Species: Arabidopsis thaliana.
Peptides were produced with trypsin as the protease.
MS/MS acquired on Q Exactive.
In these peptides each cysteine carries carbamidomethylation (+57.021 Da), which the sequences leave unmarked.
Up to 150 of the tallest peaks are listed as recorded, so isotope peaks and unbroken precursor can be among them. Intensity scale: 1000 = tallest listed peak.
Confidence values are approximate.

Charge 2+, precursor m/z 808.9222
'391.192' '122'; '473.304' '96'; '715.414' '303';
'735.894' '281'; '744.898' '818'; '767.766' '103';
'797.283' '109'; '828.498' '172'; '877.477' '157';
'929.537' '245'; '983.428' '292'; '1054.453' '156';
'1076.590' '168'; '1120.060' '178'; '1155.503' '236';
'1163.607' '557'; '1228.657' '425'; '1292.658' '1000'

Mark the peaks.
473.30 -> y4 | 715.41 -> y6 +NQ | 828.50 -> y7 +L | 929.54 -> y8 +T | 1076.59 -> y9 +M[Oxidation] | 1163.61 -> y10 +S | 1292.66 -> y11 +E | 744.90 -> y13 2+ +PV | 1228.66 -> y11-CH4SO | 735.89 -> y13-H2O 2+

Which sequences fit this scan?
1. GAPVESM[Oxidation]TLNQQVVK (99%)

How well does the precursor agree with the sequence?
Error in ppm: +3.6 (calculated m/z 808.9193).

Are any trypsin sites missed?
The peptide contains none.

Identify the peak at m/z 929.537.
m/z 929.537 is identified as y8, representing the last 8 residues (TLNQQVVK), charge 1+.

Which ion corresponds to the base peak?
At m/z 1292.658: y11, corresponding to the last 11 residues (ESMTLNQQVVK), charge 1+.